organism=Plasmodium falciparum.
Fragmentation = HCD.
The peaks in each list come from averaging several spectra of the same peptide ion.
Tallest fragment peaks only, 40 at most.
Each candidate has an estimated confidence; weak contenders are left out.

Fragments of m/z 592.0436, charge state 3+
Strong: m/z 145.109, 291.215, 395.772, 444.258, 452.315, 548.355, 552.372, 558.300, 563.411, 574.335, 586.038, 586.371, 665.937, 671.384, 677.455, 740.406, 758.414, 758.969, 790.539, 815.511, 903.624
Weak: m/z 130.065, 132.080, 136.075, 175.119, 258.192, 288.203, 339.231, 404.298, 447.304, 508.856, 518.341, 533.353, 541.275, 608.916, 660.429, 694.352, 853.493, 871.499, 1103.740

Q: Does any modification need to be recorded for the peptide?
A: Yes. What should be reported: an iTRAQ 4-plex tag on the N-terminus, an iTRAQ 4-plex tag on K11 and an iTRAQ 4-plex tag on K12.

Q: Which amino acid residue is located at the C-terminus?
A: Lysine, K.

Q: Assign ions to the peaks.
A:
m/z 291.215: y1 +K[iTRAQ4plex]
m/z 563.411: y2 +K[iTRAQ4plex]
m/z 677.455: y3 +N
m/z 339.231: y3++
m/z 790.539: y4 +L
m/z 395.772: y4++
m/z 903.624: y5 +L
m/z 452.315: y5++
m/z 508.856: y6++ +L
m/z 1103.740: y7 +S
m/z 552.372: y7++
m/z 608.916: y8++ +I
m/z 665.937: y9++ +N
m/z 758.969: y11++ +AD
m/z 258.192: b1 +[iTRAQ4plex]-L
m/z 444.258: b3 +AD
m/z 558.300: b4 +N
m/z 671.384: b5 +I
m/z 758.414: b6 +S
m/z 871.499: b7 +L
m/z 660.429: y3-NH3
m/z 541.275: b4-NH3
m/z 740.406: b6-H2O
m/z 853.493: b7-H2O
m/z 586.038: prec-H2O+++
m/z 586.371: prec-NH3+++
m/z 145.109: intact tag

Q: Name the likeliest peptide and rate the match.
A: [iTRAQ4plex]-LADNISLLLNK[iTRAQ4plex]K[iTRAQ4plex] - 0.99

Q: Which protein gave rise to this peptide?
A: Surface protein P113 (P113, Q8ILP3), residues 357 to 368.

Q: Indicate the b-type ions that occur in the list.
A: b1, b3, b4, b5, b6 and b7.